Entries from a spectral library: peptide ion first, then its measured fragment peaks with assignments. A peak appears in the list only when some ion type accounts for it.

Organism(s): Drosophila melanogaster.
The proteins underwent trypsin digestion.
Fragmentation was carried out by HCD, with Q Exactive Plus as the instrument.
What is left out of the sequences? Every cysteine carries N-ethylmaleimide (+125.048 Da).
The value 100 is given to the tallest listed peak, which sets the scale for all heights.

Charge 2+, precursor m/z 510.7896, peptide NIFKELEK
[
[84.045,12.9] [immonium E-H2O]
[84.081,31.4] [immonium K-NH3]
[86.097,100.0] [immonium L/I]
[87.056,13.8] [a(1)]
[102.055,12.0] [immonium E]
[120.081,26.4] [immonium F]
[129.102,44.8] [y(1)-H2O]
[130.086,15.3] [y(1)-NH3]
[147.113,32.5] [y(1)]
[200.140,97.1] [a(2)]
[228.134,24.9] [b(2)]
[397.227,8.7] [y(6)^2]
[453.768,8.5] [y(7)^2]
[502.277,14.7] [precursor-NH3^2]
[518.282,6.9] [y(4)]
[646.374,30.8] [y(5)]
[793.446,60.7] [y(6)]
]
ID confidence: 99%

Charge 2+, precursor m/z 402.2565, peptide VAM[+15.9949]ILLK
[
[72.082,100.0] [immonium V]
[84.082,11.7] [immonium K-NH3]
[86.097,31.2] [immonium L/I]
[104.053,2.4] [immonium M]
[129.103,14.2] [y(1)-H2O]
[130.087,7.3] [y(1)-NH3]
[143.118,22.5] [a(2)]
[147.113,13.9] [y(1)]
[171.113,14.3] [b(2)]
[199.181,3.1] [internal IL-CO]
[219.080,1.7] [internal AM[+15.9949]]
[227.176,1.7] [internal IL]
[260.197,5.8] [y(2)]
[318.148,2.6] [b(3)]
[320.724,1.9] [y(6)-CH4SO^2]
[332.165,3.2] [internal AM[+15.9949]I]
[352.722,2.7] [y(6)^2]
[370.258,4.5] [precursor-CH4SO^2]
[373.281,4.7] [y(3)]
[374.211,3.6] [internal M[+15.9949]IL]
[431.232,2.3] [b(4)]
[445.249,2.4] [internal AM[+15.9949]IL]
[486.366,5.7] [y(4)]
[569.403,6.5] [y(5)-CH4SO]
[633.401,15.0] [y(5)]
[640.440,9.8] [y(6)-CH4SO]
[704.438,22.2] [y(6)]
]
ID confidence: 99%

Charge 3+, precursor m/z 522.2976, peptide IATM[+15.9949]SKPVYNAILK
[
[129.102,89.9] [y(1)-H2O]
[130.086,30.0] [y(1)-NH3]
[136.076,22.5] [immonium Y]
[147.113,51.8] [y(1)]
[157.134,77.0] [a(2)]
[169.134,10.6] [internal PV-CO]
[185.129,58.8] [b(2)]
[197.129,9.1] [internal PV]
[207.080,7.6] [internal M[+15.9949]S-CO]
[216.134,23.0] [internal SK]
[235.075,9.7] [internal M[+15.9949]S]
[249.091,20.4] [internal TM[+15.9949]]
[260.197,43.8] [y(2)]
[336.122,7.9] [internal TM[+15.9949]S]
[363.170,7.5] [internal M[+15.9949]SK]
[407.160,8.5] [internal ATM[+15.9949]S]
[459.277,21.7] [y(8)^2]
[460.924,11.3] [y(12)^3]
[516.293,21.7] [precursor-H2O^3]
[545.272,8.9] [internal PVYNA]
[558.364,14.2] [y(5)]
[587.800,9.3] [b(11)-H2O^2]
[640.358,26.0] [y(11)^2]
[658.357,10.0] [internal PVYNAI]
[658.882,20.5] [y(12)-CH4SO^2]
[659.386,26.0] [y(12)-CH4SO^2 13C]
[690.882,82.1] [y(12)^2]
[694.401,30.6] [y(13)-CH4SO^2]
[717.394,33.9] [y(13)-H2O^2]
[721.423,23.3] [y(6)]
[726.400,88.8] [y(13)^2]
[917.546,100.0] [y(8)]
[1132.674,14.7] [y(10)]
]
ID confidence: 99%

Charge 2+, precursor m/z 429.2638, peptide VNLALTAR
[
[72.082,100.0] [immonium V]
[74.061,3.9] [immonium T]
[86.097,38.6] [immonium L/I]
[87.056,2.7] [immonium N]
[175.119,9.5] [y(1)]
[185.128,3.3] [internal LA]
[186.124,7.1] [a(2)]
[197.092,13.0] [b(2)-NH3]
[200.140,8.6] [internal NL-CO]
[214.119,54.7] [b(2)]
[228.134,3.5] [internal NL]
[246.156,3.5] [y(2)]
[299.172,3.7] [internal NLA]
[327.203,9.2] [b(3)]
[347.204,13.9] [y(3)]
[460.288,43.4] [y(4)]
[494.298,4.9] [b(5)-NH3]
[531.325,44.9] [y(5)]
[644.409,39.8] [y(6)]
[758.451,14.9] [y(7)]
]
ID confidence: 99%